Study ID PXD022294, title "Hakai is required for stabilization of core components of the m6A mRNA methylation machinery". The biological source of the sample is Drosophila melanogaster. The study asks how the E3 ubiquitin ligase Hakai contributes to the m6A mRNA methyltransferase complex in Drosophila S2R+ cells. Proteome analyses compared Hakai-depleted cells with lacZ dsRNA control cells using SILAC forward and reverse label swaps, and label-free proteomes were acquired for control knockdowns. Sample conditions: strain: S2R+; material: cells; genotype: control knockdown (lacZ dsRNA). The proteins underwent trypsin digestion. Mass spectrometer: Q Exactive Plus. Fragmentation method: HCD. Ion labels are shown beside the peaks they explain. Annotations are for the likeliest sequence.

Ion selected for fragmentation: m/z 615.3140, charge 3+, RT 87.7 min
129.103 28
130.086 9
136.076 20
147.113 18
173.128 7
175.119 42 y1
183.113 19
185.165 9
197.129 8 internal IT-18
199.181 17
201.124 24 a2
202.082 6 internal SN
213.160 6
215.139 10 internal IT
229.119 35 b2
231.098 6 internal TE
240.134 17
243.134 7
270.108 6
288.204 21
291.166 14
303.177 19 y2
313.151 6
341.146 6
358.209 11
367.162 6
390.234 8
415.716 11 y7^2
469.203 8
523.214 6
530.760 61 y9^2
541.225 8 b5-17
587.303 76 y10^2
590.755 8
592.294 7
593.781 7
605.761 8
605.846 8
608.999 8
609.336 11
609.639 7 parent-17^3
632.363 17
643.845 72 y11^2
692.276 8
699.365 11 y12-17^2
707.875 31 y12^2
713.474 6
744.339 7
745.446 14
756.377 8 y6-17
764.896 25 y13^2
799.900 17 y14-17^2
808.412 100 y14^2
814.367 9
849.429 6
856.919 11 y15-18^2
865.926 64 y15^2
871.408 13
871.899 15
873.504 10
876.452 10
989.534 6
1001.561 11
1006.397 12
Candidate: LN[+0.9840]SNQLITEGNRAEQR, probability 99%
Monoisotopic mass: 1842.9184 Da
Mass error: +1.0 ppm
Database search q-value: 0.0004
Source protein: E3 SUMO-protein ligase RanBP2 (Nup358, A0A0B4K7J2)
Precursor neutral mass: 1842.920 Da